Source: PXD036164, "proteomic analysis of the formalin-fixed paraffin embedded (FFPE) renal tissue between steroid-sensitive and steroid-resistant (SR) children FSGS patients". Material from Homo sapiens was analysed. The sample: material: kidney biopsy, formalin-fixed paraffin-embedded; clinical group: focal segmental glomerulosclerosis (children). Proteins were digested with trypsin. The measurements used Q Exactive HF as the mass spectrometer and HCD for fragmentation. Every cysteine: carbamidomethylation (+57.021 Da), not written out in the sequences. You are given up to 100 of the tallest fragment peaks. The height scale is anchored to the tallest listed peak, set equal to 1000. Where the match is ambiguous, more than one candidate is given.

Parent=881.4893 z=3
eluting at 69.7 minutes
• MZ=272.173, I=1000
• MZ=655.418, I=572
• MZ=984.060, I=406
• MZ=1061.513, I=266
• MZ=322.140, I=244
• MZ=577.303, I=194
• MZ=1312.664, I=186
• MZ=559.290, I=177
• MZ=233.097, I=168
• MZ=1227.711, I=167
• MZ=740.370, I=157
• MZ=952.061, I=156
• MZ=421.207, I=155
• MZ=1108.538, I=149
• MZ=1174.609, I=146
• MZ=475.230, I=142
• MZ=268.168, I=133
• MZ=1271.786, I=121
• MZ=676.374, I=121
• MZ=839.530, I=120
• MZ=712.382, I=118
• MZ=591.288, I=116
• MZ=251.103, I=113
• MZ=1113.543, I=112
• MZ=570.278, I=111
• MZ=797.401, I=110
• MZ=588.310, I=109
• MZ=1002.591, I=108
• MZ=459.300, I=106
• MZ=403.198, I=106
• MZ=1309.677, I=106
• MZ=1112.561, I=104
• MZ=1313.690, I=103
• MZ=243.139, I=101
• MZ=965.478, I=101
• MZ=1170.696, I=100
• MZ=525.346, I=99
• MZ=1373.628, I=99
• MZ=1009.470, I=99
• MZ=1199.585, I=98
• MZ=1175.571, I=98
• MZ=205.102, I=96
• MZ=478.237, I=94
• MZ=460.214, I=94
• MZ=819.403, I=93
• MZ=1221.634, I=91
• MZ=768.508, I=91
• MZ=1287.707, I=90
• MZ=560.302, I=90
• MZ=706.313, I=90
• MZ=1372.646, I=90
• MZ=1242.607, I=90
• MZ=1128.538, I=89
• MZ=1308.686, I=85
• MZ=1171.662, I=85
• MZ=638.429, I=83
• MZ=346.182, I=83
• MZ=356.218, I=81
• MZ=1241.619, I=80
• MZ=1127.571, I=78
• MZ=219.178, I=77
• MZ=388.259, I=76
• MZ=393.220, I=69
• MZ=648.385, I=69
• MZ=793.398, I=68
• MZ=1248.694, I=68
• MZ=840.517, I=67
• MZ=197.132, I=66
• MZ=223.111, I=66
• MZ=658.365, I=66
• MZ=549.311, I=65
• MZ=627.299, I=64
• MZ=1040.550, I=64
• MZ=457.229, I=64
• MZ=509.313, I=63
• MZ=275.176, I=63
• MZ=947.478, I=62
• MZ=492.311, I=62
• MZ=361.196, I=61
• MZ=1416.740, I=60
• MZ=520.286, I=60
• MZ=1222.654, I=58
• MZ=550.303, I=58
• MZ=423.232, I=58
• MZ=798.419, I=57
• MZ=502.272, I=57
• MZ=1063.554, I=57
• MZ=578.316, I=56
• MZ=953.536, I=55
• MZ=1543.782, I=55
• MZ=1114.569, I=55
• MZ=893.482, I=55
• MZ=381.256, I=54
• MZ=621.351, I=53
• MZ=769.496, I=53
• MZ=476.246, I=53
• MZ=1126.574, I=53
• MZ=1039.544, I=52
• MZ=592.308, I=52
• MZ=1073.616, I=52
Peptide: SYAVVGVPPDIM[Oxidation]GIGPAYAIPVALQK (confidence 99%)
Modifications: oxidation on M12 | Elemental formula: C123H196N28O34S | Theoretical neutral mass: 2641.4189 Da | Matched intensity: 32% | Backbone bonds with an ion: 16 of 25 | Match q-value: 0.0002
Assignments: y6 (655.42), y19^2 (984.06), b3 (322.14), b6 (577.30), b6-18 (559.29), b2-18 (233.10), y12 (1227.71), b4 (421.21), IGP internal (268.17), b7 (676.37), y8 (839.53), b2 (251.10), y9 (1002.59), y4 (459.30), b4-18 (403.20), y11 (1170.70), y7 (768.51), y3 (388.26), a2 (223.11), b7-18 (658.37), PVALQ internal (509.31), y2 (275.18), b5 (520.29), b5-18 (502.27), y10 (1073.62)
Likely co-fragmented peptide: TMLELINQLDGFDPR, charge 2, m/z 881.45; its peaks: y2 (272.17), b3 (346.18), b5 (588.31), y5 (591.29), y7 (819.40), y9 (1061.51)